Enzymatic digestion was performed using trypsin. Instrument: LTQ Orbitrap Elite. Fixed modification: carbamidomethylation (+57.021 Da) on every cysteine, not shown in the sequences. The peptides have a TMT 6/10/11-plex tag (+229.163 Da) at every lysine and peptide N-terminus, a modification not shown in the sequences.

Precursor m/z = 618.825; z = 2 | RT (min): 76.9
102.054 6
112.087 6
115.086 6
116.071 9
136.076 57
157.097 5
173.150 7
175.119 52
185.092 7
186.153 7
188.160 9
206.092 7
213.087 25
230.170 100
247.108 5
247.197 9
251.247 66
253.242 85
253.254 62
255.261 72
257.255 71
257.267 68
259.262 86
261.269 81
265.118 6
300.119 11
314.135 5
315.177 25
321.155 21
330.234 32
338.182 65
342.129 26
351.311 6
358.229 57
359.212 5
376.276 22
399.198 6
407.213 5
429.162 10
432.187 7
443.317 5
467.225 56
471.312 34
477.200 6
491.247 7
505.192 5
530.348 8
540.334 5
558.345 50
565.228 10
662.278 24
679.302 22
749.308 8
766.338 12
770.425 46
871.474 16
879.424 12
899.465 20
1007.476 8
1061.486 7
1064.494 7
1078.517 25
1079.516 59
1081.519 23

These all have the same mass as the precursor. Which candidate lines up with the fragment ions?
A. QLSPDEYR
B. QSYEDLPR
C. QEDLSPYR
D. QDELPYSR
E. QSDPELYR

It is A, QLSPDEYR.

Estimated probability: 99%
Fragment matches: 102.05: imm. E, 112.09: imm. R-NH3, 136.08: imm. Y, 175.12: y1, 230.17: intact tag, 300.12: int SPD, 321.16: y2-NH3, 330.23: a1, 338.18: y2, 342.13: int PDE, 358.23: b1, 429.16: int SPDE, 443.32: a2, 467.23: y3, 471.31: b2, 505.19: int PDEY, 530.35: a3, 540.33: b3-H2O, 558.35: b3, 565.23: y4-NH3, 662.28: y5-NH3, 679.30: y5, 749.31: y6-NH3, 766.34: y6, 770.43: b5, 871.47: a6, 879.42: y7, 899.47: b6